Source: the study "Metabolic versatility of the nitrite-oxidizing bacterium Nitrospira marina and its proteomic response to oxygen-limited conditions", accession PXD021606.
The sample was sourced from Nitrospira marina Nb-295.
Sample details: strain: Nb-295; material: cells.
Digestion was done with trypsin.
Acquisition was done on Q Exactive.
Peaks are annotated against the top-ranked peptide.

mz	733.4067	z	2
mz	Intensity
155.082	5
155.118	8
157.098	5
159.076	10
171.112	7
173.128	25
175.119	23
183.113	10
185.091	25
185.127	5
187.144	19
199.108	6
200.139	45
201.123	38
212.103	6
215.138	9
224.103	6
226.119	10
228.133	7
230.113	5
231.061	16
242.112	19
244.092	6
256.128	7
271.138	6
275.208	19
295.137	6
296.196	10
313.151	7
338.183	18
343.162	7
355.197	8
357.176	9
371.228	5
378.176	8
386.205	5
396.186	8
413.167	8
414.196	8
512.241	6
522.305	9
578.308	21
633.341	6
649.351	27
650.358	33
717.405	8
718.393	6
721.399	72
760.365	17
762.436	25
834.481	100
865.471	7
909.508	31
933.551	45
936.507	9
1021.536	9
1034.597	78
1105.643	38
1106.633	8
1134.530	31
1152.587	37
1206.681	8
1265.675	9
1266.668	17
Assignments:
m/z 175.119: y1+
m/z 338.183: y2+
m/z 522.305: y4+
m/z 650.358: y5+
m/z 721.399: y6+
m/z 834.481: y7+
m/z 933.551: y8+
m/z 1034.597: y9+
m/z 1105.643: y10+
m/z 1206.681: y11+
m/z 159.076: b2+
m/z 633.341: y5-NH3+
m/z 242.112: b3-H2O+
m/z 343.162: b4-H2O+
m/z 414.196: b5-H2O+
m/z 173.128: int(TV-CO)
m/z 183.113: int(TV-H2O)
m/z 185.127: int(LA)
m/z 201.123: int(TV)
m/z 271.138: int(AQA)
Match: GTTTATVLAQAIYR
Est. probability: 0.99
Close rivals: none
Modifications: none
Molecular formula: C64H108N18O21
Matched intensity: 50%
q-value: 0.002
Cleavage: one end was not made by the enzyme